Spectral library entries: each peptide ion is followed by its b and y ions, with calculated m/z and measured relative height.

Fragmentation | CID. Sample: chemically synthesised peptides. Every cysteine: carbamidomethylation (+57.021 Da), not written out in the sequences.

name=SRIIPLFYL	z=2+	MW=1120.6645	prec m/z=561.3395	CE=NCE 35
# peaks
{295.165, 19} y_2
{414.261, 3} b_7²⁺
{442.234, 4} y_3
{470.309, 26} b_4
{495.792, 100} b_8²⁺
{652.370, 24} y_5
{680.445, 6} b_6
{827.514, 29} b_7
{878.539, 2} y_7
{990.577, 8} b_8

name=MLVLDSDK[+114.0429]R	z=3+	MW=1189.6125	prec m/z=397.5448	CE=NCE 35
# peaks
{175.119, 4} y_1
{209.132, 4} y_2²⁺
{245.132, 28} b_2
{266.646, 2} y_3²⁺
{310.162, 33} y_4²⁺
{344.200, 13} b_3
{367.675, 6} y_5²⁺
{417.257, 17} y_2
{424.217, 30} y_6²⁺
{457.284, 5} b_4
{473.751, 100} y_7²⁺
{530.293, 67} y_8²⁺
{532.284, 7} y_3
{572.311, 11} b_5
{619.316, 6} y_4
{734.343, 15} y_5
{774.370, 1} b_7
{847.427, 4} y_6

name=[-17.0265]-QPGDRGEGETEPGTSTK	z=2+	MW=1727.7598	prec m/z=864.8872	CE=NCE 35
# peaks
{335.193, 4} y_3
{390.667, 1} b_8²⁺
{436.240, 3} y_4
{493.262, 2} y_5
{537.242, 4} b_5
{590.314, 80} y_6
{594.263, 1} b_6
{674.821, 47} y_13²⁺
{719.357, 3} y_7
{723.306, 16} b_7
{732.334, 2} y_14²⁺
{760.845, 4} y_15²⁺
{780.327, 3} b_8
{820.405, 10} y_8
{909.370, 14} b_9
{1006.469, 10} y_10
{1010.417, 8} b_10
{1139.460, 100} b_11
{1192.533, 3} y_12
{1236.513, 2} b_12
{1293.534, 3} b_13
{1394.582, 5} b_14
{1463.661, 1} y_14
{1481.614, 3} b_15
{1582.662, 3} b_16

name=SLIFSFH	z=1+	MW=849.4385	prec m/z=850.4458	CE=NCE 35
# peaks
{303.145, 33} y_2
{314.207, 8} b_3
{390.177, 44} y_3
{461.276, 13} b_4
{537.246, 100} y_4
{548.308, 22} b_5
{650.330, 68} y_5
{695.376, 46} b_6
{763.414, 5} y_6

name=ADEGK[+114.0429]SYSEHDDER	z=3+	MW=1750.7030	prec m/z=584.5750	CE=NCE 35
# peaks
{175.119, 3} y_1
{187.071, 8} b_2
{304.162, 52} y_2
{316.114, 4} b_3
{336.141, 6} y_5²⁺
{373.135, 1} b_4
{419.188, 2} y_3
{444.178, 9} y_7²⁺
{476.704, 1} b_8²⁺
{525.710, 10} y_8²⁺
{534.215, 7} y_4
{541.225, 11} b_9²⁺
{569.226, 100} y_9²⁺
{609.755, 4} b_10²⁺
{615.273, 11} b_5
{667.268, 5} b_11²⁺
{671.274, 6} y_5
{690.295, 20} y_10²⁺
{702.305, 4} b_6
{718.805, 68} y_11²⁺
{724.782, 76} b_12²⁺
{783.327, 28} y_12²⁺
{789.303, 4} b_13²⁺
{800.317, 3} y_6
{840.840, 7} y_13²⁺
{865.369, 3} b_7
{887.349, 3} y_7
{1137.444, 1} y_9

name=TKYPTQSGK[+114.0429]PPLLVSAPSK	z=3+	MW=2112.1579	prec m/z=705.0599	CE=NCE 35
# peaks
{230.150, 5} b_2
{331.198, 6} y_3
{393.213, 9} b_3
{402.235, 2} y_4
{407.755, 2} y_8²⁺
{456.282, 4} y_9²⁺
{489.267, 6} y_5
{490.266, 2} b_4
{504.808, 100} y_10²⁺
{553.285, 20} b_9²⁺
{588.335, 13} y_6
{591.314, 3} b_5
{601.812, 4} b_10²⁺
{625.877, 5} y_11²⁺
{650.338, 2} b_11²⁺
{654.388, 3} y_12²⁺
{697.904, 1} y_13²⁺
{719.372, 4} b_6
{761.933, 1} y_14²⁺
{763.422, 10} b_13²⁺
{806.404, 2} b_7
{812.457, 1} y_15²⁺
{812.956, 7} b_14²⁺
{814.503, 3} y_8
{856.473, 2} b_15²⁺
{860.983, 31} y_16²⁺
{863.426, 3} b_8
{891.991, 5} b_16²⁺
{911.556, 10} y_9
{940.517, 2} b_17²⁺
{942.515, 27} y_17²⁺
{984.033, 1} b_18²⁺
{1008.609, 40} y_10
{1105.564, 28} b_9

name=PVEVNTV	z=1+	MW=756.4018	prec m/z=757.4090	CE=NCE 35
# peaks
{326.171, 67} b_3
{333.177, 4} y_3
{425.239, 100} b_4
{432.245, 5} y_4
{539.282, 75} b_5
{561.288, 14} y_5
{640.330, 68} b_6

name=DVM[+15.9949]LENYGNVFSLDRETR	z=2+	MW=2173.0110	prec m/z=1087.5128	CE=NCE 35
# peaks
{362.138, 2} b_3
{405.209, 9} y_3
{561.310, 46} y_4
{604.265, 2} b_5
{647.331, 2} y_11²⁺
{676.337, 2} y_5
{718.308, 1} b_6
{728.863, 7} y_12²⁺
{785.884, 33} y_13²⁺
{789.421, 1} y_6
{850.405, 3} y_14²⁺
{876.453, 3} y_7
{881.371, 6} b_7
{906.947, 9} y_15²⁺
{938.392, 1} b_8
{949.933, 2} b_16²⁺
{980.465, 3} y_16²⁺
{1023.522, 7} y_8
{1029.999, 100} y_17²⁺
{1052.435, 2} b_9
{1122.590, 2} y_9
{1151.504, 6} b_10
{1293.655, 2} y_11
{1298.572, 3} b_11
{1613.715, 2} b_14
{1898.859, 9} b_16

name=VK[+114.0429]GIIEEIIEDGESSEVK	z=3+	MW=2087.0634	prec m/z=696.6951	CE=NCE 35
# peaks
{246.181, 9} y_2
{339.669, 1} y_6²⁺
{342.214, 3} b_2
{375.224, 13} y_3
{377.727, 1} b_6²⁺
{399.235, 1} b_3
{442.248, 8} b_7²⁺
{462.256, 31} y_4
{490.214, 4} y_9²⁺
{498.790, 38} b_8²⁺
{512.319, 5} b_4
{546.756, 20} y_10²⁺
{549.288, 29} y_5
{555.332, 26} b_9²⁺
{603.298, 7} y_11²⁺
{619.853, 22} b_10²⁺
{625.403, 10} b_5
{667.820, 4} y_12²⁺
{677.367, 35} b_11²⁺
{678.330, 50} y_6
{705.877, 3} b_12²⁺
{735.352, 37} y_7
{754.446, 7} b_6
{770.399, 35} b_13²⁺
{788.883, 1} y_14²⁺
{813.915, 18} b_14²⁺
{845.425, 1} y_15²⁺
{850.379, 44} y_8
{857.431, 30} b_15²⁺
{873.936, 2} y_16²⁺
{883.488, 29} b_7
{921.952, 17} b_16²⁺
{971.486, 100} b_17²⁺
{979.421, 44} y_9
{995.005, 4} y_17²⁺
{996.572, 31} b_8
{1092.505, 14} y_10
{1109.656, 5} b_9

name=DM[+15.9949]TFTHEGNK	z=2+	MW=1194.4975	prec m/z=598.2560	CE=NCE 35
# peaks
{263.070, 22} b_2
{318.177, 22} y_3
{364.117, 17} b_3
{447.220, 28} y_4
{467.225, 22} y_8²⁺
{468.182, 6} b_8²⁺
{525.203, 6} b_9²⁺
{540.743, 100} y_9²⁺
{584.279, 39} y_5
{685.326, 61} y_6
{749.292, 11} b_6
{832.395, 50} y_7
{878.335, 22} b_7
{933.442, 72} y_8
{935.356, 11} b_8
{1049.399, 28} b_9

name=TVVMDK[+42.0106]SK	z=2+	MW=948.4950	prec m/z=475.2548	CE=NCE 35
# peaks
{201.123, 32} b_2
{300.192, 9} b_3
{375.197, 9} y_6²⁺
{404.250, 2} y_3
{431.232, 3} b_4
{519.277, 6} y_4
{650.318, 21} y_5
{749.386, 100} y_6

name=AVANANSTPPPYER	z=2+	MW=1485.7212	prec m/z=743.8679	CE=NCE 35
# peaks
{356.193, 3} b_4
{427.230, 5} b_5
{430.219, 1} y_7²⁺
{541.273, 6} b_6
{566.275, 3} y_10²⁺
{623.297, 6} y_11²⁺
{628.305, 30} b_7
{658.815, 18} y_12²⁺
{661.330, 2} y_5
{708.349, 13} y_13²⁺
{729.353, 2} b_8
{859.431, 100} y_7
{946.463, 23} y_8
{1060.506, 16} y_9
{1131.543, 4} y_10
{1245.586, 2} y_11

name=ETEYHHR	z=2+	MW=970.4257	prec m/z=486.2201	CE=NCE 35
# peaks
{175.119, 41} y_1
{231.098, 5} b_2
{306.654, 45} y_4²⁺
{312.178, 100} y_2
{330.635, 18} b_5²⁺
{360.140, 7} b_3
{371.175, 46} y_5²⁺
{399.164, 7} b_6²⁺
{421.699, 58} y_6²⁺
{449.237, 67} y_3
{523.203, 8} b_4
{612.300, 50} y_4
{660.262, 26} b_5
{741.343, 26} y_5
{797.321, 26} b_6
{842.390, 61} y_6